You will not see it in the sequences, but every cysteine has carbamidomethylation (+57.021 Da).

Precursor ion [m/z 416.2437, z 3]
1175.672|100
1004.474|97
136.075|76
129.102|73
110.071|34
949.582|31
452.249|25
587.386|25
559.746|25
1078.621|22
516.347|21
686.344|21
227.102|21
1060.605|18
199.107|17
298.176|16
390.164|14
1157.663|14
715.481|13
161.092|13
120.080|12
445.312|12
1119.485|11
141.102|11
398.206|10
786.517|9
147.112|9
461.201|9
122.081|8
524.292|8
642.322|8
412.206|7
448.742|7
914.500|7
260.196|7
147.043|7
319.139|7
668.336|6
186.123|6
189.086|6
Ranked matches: {"APEYAKAAGKLK": "high, 99%"}
Modifications: none; Chemical formula: C57H95N15O16; Monoisotopic mass: 1245.7081 Da; Explained intensity: 61%; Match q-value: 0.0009; Source protein: Protein disulfide-isomerase (P4HB, P07237); Neutral mass: 1245.709 Da; Order not shown by the fragments: G9-K10
Fragment ions:
y1-H2O: 129.102
immonium Y: 136.075
a2: 141.102
y1: 147.112
internal GK: 186.123
internal PE-CO: 199.107
internal PE: 227.102
y2: 260.196
internal PEY: 390.164
y4: 445.312
b4: 461.201
y5: 516.347
y6: 587.386
b6-H2O: 642.322
y7: 715.481
y8: 786.517
y9: 949.582
y10-H2O: 1060.605
y10: 1078.621
y11-H2O: 1157.663
y11: 1175.672

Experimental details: Experimental condition: organism: Homo sapiens infected with Mycobacterium bovis BCG; strain: THP-1; material: macrophage-like cells (PMA-differentiated); treatment: infection with BCG-GFP; extract: HLA class I-bound peptides (W6/32 immunoprecipitation); fraction: pooled odd HPLC fractions. The spectra come from peptides that were not subjected to protease digestion. The instrument in this experiment was Orbitrap Fusion Lumos.